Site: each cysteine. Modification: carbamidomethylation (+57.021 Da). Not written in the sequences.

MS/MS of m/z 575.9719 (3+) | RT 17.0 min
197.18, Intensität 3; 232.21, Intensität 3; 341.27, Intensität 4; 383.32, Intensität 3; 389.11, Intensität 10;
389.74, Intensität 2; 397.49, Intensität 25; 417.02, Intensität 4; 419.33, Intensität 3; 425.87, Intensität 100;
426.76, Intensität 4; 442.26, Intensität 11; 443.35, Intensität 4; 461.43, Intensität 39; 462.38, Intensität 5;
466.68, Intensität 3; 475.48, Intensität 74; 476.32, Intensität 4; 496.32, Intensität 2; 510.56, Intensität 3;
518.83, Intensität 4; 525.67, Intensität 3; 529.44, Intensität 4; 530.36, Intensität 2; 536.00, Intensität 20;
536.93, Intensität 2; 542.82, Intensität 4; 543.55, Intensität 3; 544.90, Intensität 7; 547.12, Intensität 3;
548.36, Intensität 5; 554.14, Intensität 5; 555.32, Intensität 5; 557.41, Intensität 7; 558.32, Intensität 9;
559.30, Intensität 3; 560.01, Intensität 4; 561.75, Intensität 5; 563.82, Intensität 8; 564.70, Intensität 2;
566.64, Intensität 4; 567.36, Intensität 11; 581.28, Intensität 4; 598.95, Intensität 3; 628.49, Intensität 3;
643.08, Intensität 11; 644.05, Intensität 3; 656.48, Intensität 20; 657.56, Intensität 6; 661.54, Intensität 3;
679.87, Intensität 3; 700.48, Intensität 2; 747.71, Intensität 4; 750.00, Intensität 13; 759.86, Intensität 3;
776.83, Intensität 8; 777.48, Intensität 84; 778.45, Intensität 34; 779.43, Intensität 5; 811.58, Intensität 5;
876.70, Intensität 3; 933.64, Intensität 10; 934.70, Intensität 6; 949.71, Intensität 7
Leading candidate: RAVDTIHGVPVYNER - 99%
Mods: none
Chemical formula: C75H120N24O23
Calculated mass: 1724.8958 Da
Precursor error: -1.1 ppm
Cleavages seen: 8 of 14
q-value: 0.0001
Explained peaks:
- y4, 581.28
- y6 +PV, 777.48
- y8 +GV, 933.64
- y9 2+ +H, 536.00
- y11 2+ +TI, 643.08
- y12 2+ +D, 700.48
- y13 2+ +V, 750.00
- b4, 442.26
- b6 +TI, 656.48
- b7 2+ +H, 397.49
- b8 2+ +G, 425.87
- b9 +V, 949.71
- b9 2+, 475.48
- y12-H2O 3+, 461.43
- b7-NH3 2+ or y6 2+, 389.11
- b4 isotope, 443.35
- b6 isotope, 657.56
- y6 isotope, 778.45
- y8 isotope, 934.70

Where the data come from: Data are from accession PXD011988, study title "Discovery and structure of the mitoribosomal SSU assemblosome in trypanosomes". The sample under study is from Trypanosoma brucei brucei TREU927. Experimental condition: strain: TREU927; material: affinity-purified mitoribosomal small subunit assembly intermediate. The digest was prepared with trypsin. Mass spectrometer: LTQ Orbitrap Elite. The fragment scans are low resolution (about ±0.5 m/z).